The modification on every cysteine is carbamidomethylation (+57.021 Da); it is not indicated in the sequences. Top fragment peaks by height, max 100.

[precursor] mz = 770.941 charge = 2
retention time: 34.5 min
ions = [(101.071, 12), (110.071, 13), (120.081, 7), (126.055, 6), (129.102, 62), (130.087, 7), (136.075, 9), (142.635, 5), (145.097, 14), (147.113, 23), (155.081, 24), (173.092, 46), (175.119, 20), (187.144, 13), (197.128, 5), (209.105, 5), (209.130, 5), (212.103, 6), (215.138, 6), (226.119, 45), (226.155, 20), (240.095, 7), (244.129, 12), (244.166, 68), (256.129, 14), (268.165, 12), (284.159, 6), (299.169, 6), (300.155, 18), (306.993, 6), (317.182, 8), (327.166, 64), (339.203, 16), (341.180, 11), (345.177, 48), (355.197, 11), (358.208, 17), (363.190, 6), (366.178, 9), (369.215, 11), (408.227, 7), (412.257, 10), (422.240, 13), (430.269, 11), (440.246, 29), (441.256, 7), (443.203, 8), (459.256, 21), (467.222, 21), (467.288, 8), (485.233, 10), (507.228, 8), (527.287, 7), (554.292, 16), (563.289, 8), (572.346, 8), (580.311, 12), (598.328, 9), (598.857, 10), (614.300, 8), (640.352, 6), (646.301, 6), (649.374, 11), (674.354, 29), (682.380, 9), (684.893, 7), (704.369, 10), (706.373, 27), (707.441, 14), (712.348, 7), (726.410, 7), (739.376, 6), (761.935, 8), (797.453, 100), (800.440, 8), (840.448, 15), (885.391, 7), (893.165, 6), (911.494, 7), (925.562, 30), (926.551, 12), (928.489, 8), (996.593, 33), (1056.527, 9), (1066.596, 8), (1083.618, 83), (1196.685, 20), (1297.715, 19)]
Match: ATATISAKPQITNPK
Assignment confidence: very strong, 99%
Also possible: nothing close
Mods: none | Elemental formula: C67H117N19O22 | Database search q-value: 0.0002 | Protein: WW domain-binding protein 11 (WBP11, Q9Y2W2) | Location: 558-572 | Taxon: Homo sapiens
Fragment annotation:
101.071 → immonium Q
129.102 → y1-H2O
130.087 → y1-NH3
145.097 → a2
147.113 → y1
155.081 → b2-H2O
173.092 → b2
187.144 → internal TI-CO
197.128 → internal TI-H2O
212.103 → internal NP
215.138 → internal TI
226.119 → b3-H2O
226.155 → y2-H2O
244.129 → b3
244.166 → y2
317.182 → a4
327.166 → b4-H2O
339.203 → internal PQI
341.180 → y3-NH3
345.177 → b4
358.208 → y3
440.246 → b5-H2O
459.256 → y4
527.287 → b6-H2O
554.292 → internal PQITN
572.346 → y5
598.857 → y11 2+
640.352 → b13-H2O 2+
649.374 → y12 2+
684.893 → y13 2+
726.410 → b8-H2O
761.935 → precursor-H2O 2+
797.453 → y7
996.593 → y9
1066.596 → y10-NH3
1083.618 → y10
1297.715 → b13

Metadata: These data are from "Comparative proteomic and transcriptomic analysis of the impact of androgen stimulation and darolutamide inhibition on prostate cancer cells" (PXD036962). Organism: Homo sapiens. Recorded for this sample: strain: VCaP; material: prostate cancer cell line. Proteolysis was carried out with trypsin. Fragmentation by HCD; spectra measured on Q Exactive Plus.